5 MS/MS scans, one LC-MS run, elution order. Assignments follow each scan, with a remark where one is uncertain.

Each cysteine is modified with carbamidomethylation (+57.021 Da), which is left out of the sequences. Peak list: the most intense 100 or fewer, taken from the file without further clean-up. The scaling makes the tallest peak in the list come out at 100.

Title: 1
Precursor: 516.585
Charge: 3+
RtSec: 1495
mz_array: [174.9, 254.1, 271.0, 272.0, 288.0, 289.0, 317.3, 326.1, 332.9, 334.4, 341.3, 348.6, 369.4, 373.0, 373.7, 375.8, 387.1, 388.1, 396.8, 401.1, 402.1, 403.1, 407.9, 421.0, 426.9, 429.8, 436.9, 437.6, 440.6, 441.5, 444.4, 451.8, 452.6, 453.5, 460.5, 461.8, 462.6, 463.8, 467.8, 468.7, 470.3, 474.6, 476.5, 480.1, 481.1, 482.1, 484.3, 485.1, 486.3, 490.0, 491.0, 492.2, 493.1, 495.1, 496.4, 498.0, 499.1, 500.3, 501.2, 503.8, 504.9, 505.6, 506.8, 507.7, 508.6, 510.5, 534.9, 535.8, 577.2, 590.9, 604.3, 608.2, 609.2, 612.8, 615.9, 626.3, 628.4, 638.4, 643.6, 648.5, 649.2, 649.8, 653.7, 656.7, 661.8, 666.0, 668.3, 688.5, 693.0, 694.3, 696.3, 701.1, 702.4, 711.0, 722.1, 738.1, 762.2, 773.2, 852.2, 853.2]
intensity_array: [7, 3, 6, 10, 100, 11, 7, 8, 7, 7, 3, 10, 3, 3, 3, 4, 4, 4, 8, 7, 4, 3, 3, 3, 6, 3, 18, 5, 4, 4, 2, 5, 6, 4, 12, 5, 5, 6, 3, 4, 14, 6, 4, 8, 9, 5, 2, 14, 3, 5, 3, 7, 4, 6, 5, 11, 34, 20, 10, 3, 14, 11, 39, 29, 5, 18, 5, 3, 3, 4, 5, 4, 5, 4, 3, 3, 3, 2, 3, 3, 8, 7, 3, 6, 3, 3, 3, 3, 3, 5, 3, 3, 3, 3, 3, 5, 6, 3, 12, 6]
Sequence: KVLGNPSNEEM(+15.99)N(+0.98)AK (0.30)
Peak annotations: y4 = 480.1, y7 = 852.2, b7 = 696.3, b7++ = 348.6, b8-H2O++ = 396.8, y8++ or b9++ = 470.3, precursor-H2O+++ = 510.5, y7 iso1 = 853.2

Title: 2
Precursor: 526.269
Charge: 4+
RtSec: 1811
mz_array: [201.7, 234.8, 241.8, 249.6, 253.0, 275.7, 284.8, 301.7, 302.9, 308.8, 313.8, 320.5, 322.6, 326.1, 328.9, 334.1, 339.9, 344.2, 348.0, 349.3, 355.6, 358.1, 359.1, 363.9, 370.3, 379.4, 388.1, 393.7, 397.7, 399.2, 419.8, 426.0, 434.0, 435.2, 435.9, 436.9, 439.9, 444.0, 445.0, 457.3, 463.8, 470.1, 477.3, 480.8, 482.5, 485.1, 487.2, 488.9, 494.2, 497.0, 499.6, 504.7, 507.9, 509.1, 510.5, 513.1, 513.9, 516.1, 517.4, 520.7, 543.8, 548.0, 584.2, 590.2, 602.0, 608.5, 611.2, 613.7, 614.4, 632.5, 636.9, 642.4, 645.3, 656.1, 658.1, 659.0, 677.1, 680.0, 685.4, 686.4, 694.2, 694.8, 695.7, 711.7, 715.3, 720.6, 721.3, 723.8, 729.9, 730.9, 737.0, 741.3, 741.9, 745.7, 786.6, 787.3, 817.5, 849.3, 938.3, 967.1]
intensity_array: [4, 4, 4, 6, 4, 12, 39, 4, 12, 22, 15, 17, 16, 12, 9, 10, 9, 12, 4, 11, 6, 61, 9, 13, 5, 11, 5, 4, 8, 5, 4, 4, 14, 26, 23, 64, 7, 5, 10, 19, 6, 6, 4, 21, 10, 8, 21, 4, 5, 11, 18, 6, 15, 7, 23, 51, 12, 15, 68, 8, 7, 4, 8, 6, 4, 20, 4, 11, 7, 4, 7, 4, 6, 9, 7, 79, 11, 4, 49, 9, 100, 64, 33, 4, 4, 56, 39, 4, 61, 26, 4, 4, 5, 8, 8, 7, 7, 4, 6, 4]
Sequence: IRDQMAATEQDKTPLQQ(+0.98)K (0.65); or IRDQMAATEQ(+0.98)DKTPLQQK (0.15); or IRDQMAATEQDKTPLQ(+0.98)QK (0.15)
Too few site-determining ions to place the modification firmly.
Peak annotations for the leading candidate: y4 = 517.4, y5 = 614.4, y9++ = 543.8, y10++ = 608.5, y11++ = 659.0, y13++ = 729.9, y13+++ = 487.2, b4 = 513.1, b5++ = 322.6, b6++ or y6++ = 358.1, b12-H2O++ or y12-H2O++ = 685.4, y12++ or b12++ = 694.2, b7 or y14-H2O++ = 786.6

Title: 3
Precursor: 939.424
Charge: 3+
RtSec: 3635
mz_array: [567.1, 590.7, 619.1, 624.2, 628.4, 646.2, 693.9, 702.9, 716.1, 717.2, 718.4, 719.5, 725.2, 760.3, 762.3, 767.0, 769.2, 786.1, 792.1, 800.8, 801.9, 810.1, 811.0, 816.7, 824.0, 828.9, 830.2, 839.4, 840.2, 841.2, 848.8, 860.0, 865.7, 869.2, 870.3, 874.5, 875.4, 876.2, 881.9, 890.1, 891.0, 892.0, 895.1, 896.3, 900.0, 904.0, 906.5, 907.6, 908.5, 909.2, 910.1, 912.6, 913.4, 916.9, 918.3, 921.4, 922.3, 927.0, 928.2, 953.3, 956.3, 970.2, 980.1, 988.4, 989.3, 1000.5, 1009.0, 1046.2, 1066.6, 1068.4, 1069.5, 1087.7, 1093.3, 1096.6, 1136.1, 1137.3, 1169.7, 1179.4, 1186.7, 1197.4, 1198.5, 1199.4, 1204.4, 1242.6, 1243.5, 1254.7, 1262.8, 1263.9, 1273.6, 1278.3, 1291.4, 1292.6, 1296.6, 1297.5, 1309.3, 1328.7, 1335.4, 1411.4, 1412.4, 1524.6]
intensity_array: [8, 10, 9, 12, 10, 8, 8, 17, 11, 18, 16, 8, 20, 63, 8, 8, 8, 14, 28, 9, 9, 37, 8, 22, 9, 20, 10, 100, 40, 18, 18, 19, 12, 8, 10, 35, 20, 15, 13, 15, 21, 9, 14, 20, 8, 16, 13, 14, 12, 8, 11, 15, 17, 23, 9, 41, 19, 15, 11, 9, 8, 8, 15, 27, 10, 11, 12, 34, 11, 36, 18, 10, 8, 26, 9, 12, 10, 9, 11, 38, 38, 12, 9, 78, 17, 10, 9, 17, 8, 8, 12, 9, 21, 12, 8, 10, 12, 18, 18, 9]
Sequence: TPGATGHEEEGPQLDVEDLN(+0.98)TGFEGSK picked at isotope +1 (0.90)
Peak annotations: y5 = 567.1, y6 = 624.2, y7 = 725.2, y10 = 1068.4, y11 = 1197.4, y12 = 1296.6, y14 = 1524.6, y17++ = 904.0, y25++ = 1309.3, b13++ = 646.2, b14++ = 702.9, b15++ = 760.3, b16++ = 810.1, b17++ = 874.5, b19++ = 988.4, b20++ = 1046.2, b21++ = 1096.6, y11-H2O = 1179.4, b13-H2O = 1273.6, b14-H2O++ = 693.9, b13 or b25++ = 1291.4, y10 iso1 = 1069.5, y12 iso1 = 1297.5

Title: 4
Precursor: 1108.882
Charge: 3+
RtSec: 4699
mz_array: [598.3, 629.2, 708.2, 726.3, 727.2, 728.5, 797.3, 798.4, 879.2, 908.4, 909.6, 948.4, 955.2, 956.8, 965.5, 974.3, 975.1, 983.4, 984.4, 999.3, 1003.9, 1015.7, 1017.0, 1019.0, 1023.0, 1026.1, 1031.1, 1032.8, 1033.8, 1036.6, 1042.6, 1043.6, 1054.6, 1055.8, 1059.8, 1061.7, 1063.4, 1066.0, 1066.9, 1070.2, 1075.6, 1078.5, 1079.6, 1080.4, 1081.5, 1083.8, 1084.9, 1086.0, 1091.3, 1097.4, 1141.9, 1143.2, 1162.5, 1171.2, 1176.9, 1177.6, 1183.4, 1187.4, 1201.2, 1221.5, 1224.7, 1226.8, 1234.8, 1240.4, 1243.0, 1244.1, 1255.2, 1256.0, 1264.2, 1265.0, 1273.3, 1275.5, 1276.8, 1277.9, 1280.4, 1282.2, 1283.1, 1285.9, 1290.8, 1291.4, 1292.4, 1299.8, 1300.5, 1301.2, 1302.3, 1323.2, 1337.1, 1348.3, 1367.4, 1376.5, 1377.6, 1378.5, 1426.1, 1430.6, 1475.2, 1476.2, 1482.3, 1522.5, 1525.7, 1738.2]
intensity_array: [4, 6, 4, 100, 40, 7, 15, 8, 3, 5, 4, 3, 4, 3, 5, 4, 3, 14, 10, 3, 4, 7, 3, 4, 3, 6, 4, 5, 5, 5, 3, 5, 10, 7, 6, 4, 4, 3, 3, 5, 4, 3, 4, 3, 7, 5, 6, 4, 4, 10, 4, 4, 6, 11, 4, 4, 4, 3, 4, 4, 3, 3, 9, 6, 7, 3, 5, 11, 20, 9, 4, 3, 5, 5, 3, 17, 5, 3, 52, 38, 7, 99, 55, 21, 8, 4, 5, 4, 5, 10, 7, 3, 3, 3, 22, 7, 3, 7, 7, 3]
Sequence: MIMTNPIATGKDPTFDTITYEWAPPGVTQK picked at isotope +1 (0.80); or MIMTN(+0.98)PIATGKDPTFDTITYEWAPPGVTQK (0.05)
Deamidation and a 13C precursor both add about 1 Da.
Peak annotations for the leading candidate: y6 = 629.2, y7 = 726.3, y8 = 797.3, y9 = 983.4, y11 = 1275.5, y12 = 1376.5, y18++ = 1026.1, b21++ = 1171.2, b22++ = 1264.2, b23++ = 1299.8, b20-H2O++ = 1097.4, b23-H2O++ = 1290.8, y27++ or b27++ = 1475.2, y7 iso1 = 727.2, y8 iso1 = 798.4, y9 iso1 = 984.4, y12 iso1 = 1377.6

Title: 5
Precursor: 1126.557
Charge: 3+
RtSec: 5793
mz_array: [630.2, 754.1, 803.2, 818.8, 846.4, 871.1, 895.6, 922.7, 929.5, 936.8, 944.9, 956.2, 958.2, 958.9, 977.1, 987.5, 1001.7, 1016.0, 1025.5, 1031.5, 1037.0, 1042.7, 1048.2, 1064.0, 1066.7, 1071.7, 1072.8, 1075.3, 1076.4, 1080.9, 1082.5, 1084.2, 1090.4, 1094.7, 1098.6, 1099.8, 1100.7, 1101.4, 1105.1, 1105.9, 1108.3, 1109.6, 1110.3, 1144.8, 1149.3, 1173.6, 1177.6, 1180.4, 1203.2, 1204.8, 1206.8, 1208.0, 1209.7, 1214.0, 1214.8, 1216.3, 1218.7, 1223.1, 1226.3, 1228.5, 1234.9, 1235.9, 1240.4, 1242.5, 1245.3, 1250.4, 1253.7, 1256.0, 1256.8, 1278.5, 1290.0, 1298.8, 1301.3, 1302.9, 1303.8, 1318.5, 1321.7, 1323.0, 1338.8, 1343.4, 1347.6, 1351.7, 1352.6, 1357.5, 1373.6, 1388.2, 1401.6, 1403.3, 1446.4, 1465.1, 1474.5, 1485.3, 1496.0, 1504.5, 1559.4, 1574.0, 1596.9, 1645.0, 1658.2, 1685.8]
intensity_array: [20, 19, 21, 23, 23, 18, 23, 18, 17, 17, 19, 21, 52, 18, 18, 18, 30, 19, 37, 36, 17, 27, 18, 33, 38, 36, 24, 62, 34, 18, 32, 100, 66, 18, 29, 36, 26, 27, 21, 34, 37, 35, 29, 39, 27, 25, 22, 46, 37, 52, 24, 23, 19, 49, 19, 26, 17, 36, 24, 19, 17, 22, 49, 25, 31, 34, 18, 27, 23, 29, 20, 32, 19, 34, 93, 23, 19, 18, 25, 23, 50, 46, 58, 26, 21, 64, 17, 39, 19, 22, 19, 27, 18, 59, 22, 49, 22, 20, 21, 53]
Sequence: VAAQGFVVGAMTLGMGYSMYQEFWAN(+0.98)PKPKP picked at isotope +1 (0.15); or VAAQGFVVGAMTLGMGYSMYQEFWANPKPKP picked at isotope +2 (0.15); or VAAQGFVVGAMTLGMGYSMYQ(+0.98)EFWANPKPKP picked at isotope +1 (0.05)
Deamidation and a 13C precursor both add about 1 Da.
Peak annotations for the leading candidate: y18++ = 1066.7, y20++ = 1173.6, y24++ = 1352.6, y27++ = 1504.5, b11 = 1031.5, b18++ = 871.1, b19++ = 936.8, y23++ or b14 = 1302.9

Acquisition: Proteins were proteolysed with trypsin. Fragmentation was carried out by CID. Low-resolution MS/MS; allow 0.5 m/z on fragment masses.